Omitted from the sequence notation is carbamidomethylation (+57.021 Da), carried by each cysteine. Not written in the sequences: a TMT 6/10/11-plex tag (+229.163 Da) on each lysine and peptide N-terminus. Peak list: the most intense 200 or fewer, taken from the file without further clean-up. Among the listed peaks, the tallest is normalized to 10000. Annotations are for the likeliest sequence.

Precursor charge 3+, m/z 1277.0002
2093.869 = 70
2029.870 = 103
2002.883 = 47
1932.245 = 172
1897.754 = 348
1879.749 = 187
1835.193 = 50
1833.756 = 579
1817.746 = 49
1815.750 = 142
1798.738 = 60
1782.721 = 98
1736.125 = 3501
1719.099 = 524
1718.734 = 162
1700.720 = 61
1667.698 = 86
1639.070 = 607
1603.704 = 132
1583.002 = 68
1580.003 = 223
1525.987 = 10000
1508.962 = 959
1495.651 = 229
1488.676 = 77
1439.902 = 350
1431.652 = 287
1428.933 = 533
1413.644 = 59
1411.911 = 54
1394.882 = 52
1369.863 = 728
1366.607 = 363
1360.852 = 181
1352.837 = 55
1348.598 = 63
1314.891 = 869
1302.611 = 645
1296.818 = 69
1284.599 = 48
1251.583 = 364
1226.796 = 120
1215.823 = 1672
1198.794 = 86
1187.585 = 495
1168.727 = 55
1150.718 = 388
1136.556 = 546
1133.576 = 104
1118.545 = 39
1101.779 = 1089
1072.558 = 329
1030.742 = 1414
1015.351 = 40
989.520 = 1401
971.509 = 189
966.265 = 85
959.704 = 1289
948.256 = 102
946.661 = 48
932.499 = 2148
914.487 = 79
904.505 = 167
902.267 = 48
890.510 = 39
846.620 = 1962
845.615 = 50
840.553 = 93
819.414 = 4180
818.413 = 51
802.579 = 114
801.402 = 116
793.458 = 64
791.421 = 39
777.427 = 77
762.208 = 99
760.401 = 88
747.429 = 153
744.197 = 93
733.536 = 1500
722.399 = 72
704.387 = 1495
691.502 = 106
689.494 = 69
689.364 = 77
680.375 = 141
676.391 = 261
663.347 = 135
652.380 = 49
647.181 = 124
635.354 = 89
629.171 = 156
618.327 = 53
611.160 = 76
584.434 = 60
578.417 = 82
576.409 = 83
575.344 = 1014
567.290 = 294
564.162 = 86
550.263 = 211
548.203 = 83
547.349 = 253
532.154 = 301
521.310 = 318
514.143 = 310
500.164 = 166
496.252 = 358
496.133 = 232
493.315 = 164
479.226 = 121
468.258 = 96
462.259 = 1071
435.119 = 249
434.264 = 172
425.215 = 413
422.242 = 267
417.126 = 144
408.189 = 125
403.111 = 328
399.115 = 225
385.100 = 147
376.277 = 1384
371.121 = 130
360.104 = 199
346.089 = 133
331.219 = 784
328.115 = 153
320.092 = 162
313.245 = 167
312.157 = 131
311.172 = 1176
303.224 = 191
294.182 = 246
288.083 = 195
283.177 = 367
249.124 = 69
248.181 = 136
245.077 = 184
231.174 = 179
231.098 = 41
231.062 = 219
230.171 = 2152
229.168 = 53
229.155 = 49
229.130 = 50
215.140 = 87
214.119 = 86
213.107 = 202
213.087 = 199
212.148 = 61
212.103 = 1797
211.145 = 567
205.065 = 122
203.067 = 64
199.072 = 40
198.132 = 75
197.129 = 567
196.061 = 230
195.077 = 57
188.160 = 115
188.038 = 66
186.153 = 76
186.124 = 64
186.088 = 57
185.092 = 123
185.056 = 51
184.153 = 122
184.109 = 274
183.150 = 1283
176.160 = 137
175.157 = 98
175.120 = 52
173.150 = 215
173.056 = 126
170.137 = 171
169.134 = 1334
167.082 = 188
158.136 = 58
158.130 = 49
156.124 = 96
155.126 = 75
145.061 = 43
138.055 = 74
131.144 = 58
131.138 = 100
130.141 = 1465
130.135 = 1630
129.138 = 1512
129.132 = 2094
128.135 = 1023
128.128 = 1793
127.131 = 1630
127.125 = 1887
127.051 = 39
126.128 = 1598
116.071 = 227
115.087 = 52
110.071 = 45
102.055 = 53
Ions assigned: {"376.277": "y_1 +K", "733.536": "y_2 +K", "846.620": "y_3 +L", "959.704": "y_4 +I", "1030.742": "y_5 +A", "1101.779": "y_6 +A", "1215.823": "y_7 +N", "1314.891": "y_8 +V", "1428.933": "y_9 +N", "1525.987": "y_10 +P", "1639.070": "y_11 +L", "1736.125": "y_12 +P", "1835.193": "y_13 +V", "1932.245": "y_14 +P", "331.219": "b_1 +T", "462.259": "b_2 +M", "575.344": "b_3 +L", "704.387": "b_4 +E", "819.414": "b_5 +D", "932.499": "b_6 +L", "989.520": "b_7 +G", "1136.556": "b_8 +M(ox)", "1251.583": "b_9 +D", "1366.607": "b_10 +D", "1495.651": "b_11 +E", "1667.698": "b_13 +GD", "1782.721": "b_14 +D", "1897.754": "b_15 +D", "2093.869": "b_17 +PV", "1198.794": "y_7-NH3", "1411.911": "y_9-NH3", "1508.962": "y_10-NH3", "1719.099": "y_12-NH3", "801.402": "b_5-H2O", "914.487": "b_6-H2O", "971.509": "b_7-H2O", "1072.558": "b_8-CH4SO", "1118.545": "b_8-H2O", "1187.585": "b_9-CH4SO", "1302.611": "b_10-CH4SO", "1348.598": "b_10-H2O", "1431.652": "b_11-CH4SO", "1488.676": "b_12-CH4SO", "1603.704": "b_13-CH4SO", "1718.734": "b_14-CH4SO", "1833.756": "b_15-CH4SO", "1879.749": "b_15-H2O", "2029.870": "b_17-CH4SO", "303.224": "a_1", "434.264": "a_2", "547.349": "a_3", "676.391": "a_4", "791.421": "a_5", "904.505": "a_6", "145.061": "internal GD-CO", "169.134": "internal PV-CO", "173.056": "internal GD", "183.150": "internal PL-CO", "184.109": "internal PN-CO", "185.092": "internal DP-CO", "186.088": "internal NA", "186.124": "internal NV-CO", "197.129": "internal PV", "203.067": "internal DD-CO", "205.065": "internal GM(ox)", "211.145": "internal PL", "212.103": "internal PN", "213.087": "internal DP", "214.119": "internal NV", "231.062": "internal DD", "245.077": "internal ED", "288.083": "internal GDD", "294.182": "internal PVP", "311.172": "internal PNV", "312.157": "internal DPV", "320.092": "internal GM(ox)D", "328.115": "internal DDP", "346.089": "internal DDD", "360.104": "internal DDE", "403.111": "internal GDDD", "417.126": "internal DDEG", "422.242": "internal PLPN", "425.215": "internal PNVN", "435.119": "internal GM(ox)DD", "496.252": "internal PNVNA", "521.310": "internal PLPNV", "567.290": "internal PNVNAA", "584.434": "internal ILK", "635.354": "internal PLPNVN", "102.055": "imm E", "230.171": "intact tag", "126.128": "reporter ion", "127.125": "reporter ion", "127.131": "reporter ion", "128.128": "reporter ion", "128.135": "reporter ion", "129.132": "reporter ion", "129.138": "reporter ion", "130.135": "reporter ion", "130.141": "reporter ion", "131.138": "reporter ion", "131.144": "reporter ion", "170.137": "internal PV-CO isotope", "184.153": "internal PL-CO isotope", "198.132": "internal PV isotope", "212.148": "internal PL isotope", "213.107": "internal PN isotope", "231.174": "intact tag isotope"}
Top candidate: TMLEDLGM(ox)DDEGDDDPVPLPNVNAAILKK
Est. probability: 99%
PTMs: oxidation on M8 | Molecular formula: C157[13C]12H277N36[15N]3O56S2 | Theoretical neutral mass: 3827.9781 Da | Intensity explained: 88% | Bonds covered: 27 of 28 | Protein match: S-phase kinase-associated protein 1 (SKP1, P63208) | Species: Homo sapiens | Observed mass: 3827.979 Da | Order taken from the database: G12-D13

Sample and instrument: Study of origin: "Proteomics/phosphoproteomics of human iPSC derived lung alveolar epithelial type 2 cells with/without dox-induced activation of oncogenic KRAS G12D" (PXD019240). The biological material was derived from Homo sapiens. Recorded for this sample: strain: iPSC line with NKX2-1 GFP and SFTPC tdTomato reporters; material: iPSC-derived alveolar epithelial type 2 cells; genotype: doxycycline-inducible KRAS G12D in AAVS1; extract: whole proteome; tmt mix: doxycycline vs vehicle. Proteins were proteolysed with trypsin. MS used: Q Exactive HF-X. Charge deconvolution was applied to those fragments whose charge was readable.